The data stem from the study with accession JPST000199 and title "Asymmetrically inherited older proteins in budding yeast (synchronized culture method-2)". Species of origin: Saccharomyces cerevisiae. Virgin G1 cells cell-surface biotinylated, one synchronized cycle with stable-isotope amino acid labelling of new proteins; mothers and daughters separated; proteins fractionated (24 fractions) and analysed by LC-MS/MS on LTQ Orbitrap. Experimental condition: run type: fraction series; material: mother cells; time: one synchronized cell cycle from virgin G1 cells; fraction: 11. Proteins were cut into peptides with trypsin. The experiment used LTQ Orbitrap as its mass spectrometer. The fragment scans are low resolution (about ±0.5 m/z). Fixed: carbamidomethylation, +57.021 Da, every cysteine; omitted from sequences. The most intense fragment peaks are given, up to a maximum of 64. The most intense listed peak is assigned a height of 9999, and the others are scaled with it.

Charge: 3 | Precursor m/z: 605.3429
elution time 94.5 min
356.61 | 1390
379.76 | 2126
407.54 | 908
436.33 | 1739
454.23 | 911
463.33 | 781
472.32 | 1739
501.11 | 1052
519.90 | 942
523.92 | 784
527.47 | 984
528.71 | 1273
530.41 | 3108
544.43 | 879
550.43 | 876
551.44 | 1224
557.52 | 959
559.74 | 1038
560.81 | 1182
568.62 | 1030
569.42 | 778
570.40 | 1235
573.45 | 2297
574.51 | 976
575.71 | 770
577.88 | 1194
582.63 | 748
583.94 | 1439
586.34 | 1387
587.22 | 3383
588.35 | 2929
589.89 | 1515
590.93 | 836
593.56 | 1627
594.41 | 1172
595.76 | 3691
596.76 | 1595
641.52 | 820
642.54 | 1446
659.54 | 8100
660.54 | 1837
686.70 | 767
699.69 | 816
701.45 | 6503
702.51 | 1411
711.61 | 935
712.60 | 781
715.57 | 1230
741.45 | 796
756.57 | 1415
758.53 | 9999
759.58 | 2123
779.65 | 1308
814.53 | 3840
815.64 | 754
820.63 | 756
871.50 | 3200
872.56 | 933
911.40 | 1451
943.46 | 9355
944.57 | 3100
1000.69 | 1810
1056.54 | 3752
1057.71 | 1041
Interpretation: RNDTTLLEIVENLKR 99%
Formula: C77H136N24O26; Precursor error: +0.6 ppm; Matched intensity: 59%; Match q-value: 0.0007; Protein match: NAD-specific glutamate dehydrogenase (GDH2, P33327); Position in protein: 420-434; Taxon: Saccharomyces cerevisiae; Observed mass: 1813.007 Da
Fragment annotation:
m/z 530.41: y4
m/z 659.54: y5
m/z 758.53: y6
m/z 379.76: y6^2+
m/z 871.50: y7
m/z 436.33: y7^2+
m/z 1000.69: y8
m/z 501.11: y8^2+
m/z 557.52: y9^2+
m/z 701.45: b6
m/z 814.53: b7
m/z 943.46: b8
m/z 472.32: b8^2+
m/z 1056.54: b9
m/z 756.57: b13^2+
m/z 741.45: y6-NH3
m/z 463.33: b8-H2O^2+
m/z 519.90: b9-H2O^2+
m/z 660.54: y5 iso1
m/z 702.51: b6 iso1
m/z 759.58: y6 iso1
m/z 815.64: b7 iso1
m/z 872.56: y7 iso1
m/z 944.57: b8 iso1
m/z 1057.71: b9 iso1